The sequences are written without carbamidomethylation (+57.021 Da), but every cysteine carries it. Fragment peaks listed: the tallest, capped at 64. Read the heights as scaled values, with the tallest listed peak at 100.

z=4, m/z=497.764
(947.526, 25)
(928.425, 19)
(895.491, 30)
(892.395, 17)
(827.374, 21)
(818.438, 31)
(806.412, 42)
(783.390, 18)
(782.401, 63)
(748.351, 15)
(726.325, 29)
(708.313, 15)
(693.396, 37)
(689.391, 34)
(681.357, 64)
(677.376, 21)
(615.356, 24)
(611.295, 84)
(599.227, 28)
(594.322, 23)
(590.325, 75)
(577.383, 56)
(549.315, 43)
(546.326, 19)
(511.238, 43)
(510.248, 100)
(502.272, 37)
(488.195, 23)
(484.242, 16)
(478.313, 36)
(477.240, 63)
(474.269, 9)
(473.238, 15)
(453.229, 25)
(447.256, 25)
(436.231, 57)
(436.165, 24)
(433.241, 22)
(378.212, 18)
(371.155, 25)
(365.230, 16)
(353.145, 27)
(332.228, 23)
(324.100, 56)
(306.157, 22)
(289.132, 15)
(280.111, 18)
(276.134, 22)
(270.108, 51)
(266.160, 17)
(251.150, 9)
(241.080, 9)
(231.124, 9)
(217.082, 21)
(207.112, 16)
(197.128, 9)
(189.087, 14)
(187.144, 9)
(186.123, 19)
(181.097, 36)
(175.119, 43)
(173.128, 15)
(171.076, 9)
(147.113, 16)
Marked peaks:
175.119: y1 +R
306.157: y2 +M
453.229: y3 +F
510.248: y4 +G
611.295: y5 +T
726.325: y6 +D
827.374: y7 +T
928.425: y8 +T
266.160: b2 +KH
478.313: b4 +LV
577.383: b5 +V
947.526: b9
474.269: b9++
289.132: y2-NH3
708.313: y6-H2O
270.108: int(PGD)
371.155: int(PGDT)
484.242: int(PGDTI)
Peptide call: KHLVVPGDTITTDTGFMR (very high, 99%)
Modified residues: none | Elemental formula: C87H142N24O27S | Calculated monoisotopic mass: 1987.0197 Da | Explained intensity: 33% | Backbone bonds with an ion: 12 of 17 | Measured neutral mass: 1987.027 Da | Stretches of unproven order: K1-H2, L3-V4, P6-T9

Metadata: The analysed material came from Homo sapiens. Conditions of this sample: material: cultured cells; fraction: HILIC fraction 14. The digest was prepared with trypsin. Fragment ions were generated by HCD.